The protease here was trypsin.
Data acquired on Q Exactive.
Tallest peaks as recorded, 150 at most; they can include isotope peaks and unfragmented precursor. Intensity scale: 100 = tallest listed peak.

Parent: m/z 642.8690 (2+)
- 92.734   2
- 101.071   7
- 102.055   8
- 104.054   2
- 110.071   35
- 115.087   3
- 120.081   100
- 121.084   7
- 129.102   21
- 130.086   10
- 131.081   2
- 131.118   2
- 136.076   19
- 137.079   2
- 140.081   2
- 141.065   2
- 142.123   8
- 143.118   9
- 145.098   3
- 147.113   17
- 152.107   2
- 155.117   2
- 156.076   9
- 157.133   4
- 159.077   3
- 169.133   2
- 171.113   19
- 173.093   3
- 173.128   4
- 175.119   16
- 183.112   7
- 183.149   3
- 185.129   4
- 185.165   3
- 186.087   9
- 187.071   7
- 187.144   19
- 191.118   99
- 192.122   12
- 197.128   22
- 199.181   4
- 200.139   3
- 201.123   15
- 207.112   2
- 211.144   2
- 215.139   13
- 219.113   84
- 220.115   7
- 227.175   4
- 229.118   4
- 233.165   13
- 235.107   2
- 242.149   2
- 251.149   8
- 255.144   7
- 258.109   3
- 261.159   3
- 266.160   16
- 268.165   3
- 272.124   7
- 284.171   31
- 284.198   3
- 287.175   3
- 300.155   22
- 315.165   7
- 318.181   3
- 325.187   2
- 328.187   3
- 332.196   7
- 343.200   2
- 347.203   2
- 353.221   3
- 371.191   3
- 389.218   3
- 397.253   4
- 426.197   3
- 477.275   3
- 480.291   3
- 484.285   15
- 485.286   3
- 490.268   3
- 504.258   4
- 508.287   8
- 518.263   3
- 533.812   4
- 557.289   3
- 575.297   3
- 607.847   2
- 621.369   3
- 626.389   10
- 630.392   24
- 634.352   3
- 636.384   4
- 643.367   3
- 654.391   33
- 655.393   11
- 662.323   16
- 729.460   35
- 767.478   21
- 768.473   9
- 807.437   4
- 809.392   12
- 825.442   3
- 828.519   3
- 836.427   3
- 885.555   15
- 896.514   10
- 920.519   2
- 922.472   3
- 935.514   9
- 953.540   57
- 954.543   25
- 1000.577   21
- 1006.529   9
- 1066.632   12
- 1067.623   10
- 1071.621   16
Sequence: AFLGELGLSLHK (near certain)
Mods: none
Chemical formula: C60H97N15O16
Theoretical neutral mass: 1283.7238 Da
Explained intensity: 62%
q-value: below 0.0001
Order not fixed by the main ion series: A1-F2, G7-L8
Peak annotations:
m/z 102.055: immonium E
m/z 110.071: immonium H
m/z 120.081: immonium F
m/z 121.084: immonium F isotope
m/z 129.102: y1-H2O
m/z 130.086: y1-NH3
m/z 143.118: int(LG-CO)
m/z 147.113: y1
m/z 159.077: int(GE-CO)
m/z 171.113: int(LG)
m/z 173.128: int(LS-CO)
m/z 183.112: int(LS-H2O)
m/z 187.071: int(GE)
m/z 191.118: a2
m/z 192.122: a2 isotope
m/z 201.123: int(LS)
m/z 219.113: b2
m/z 220.115: b2 isotope
m/z 233.165: int(FL-CO)
m/z 251.149: int(LH)
m/z 261.159: int(FL)
m/z 266.160: y2-H2O
m/z 284.171: y2
m/z 284.198: int(LGL)
m/z 300.155: int(LGE)
m/z 318.181: int(FLG)
m/z 332.196: b3
m/z 389.218: b4
m/z 397.253: y3
m/z 477.275: y9²⁺
m/z 484.285: y4
m/z 485.286: y4 isotope
m/z 490.268: a5
m/z 518.263: b5
m/z 533.812: y10²⁺
m/z 634.352: parent-NH3²⁺
m/z 636.384: y6-H2O
m/z 654.391: y6
m/z 655.393: y6 isotope
m/z 767.478: y7
m/z 896.514: y8
m/z 953.540: y9
m/z 954.543: y9 isotope
m/z 1066.632: y10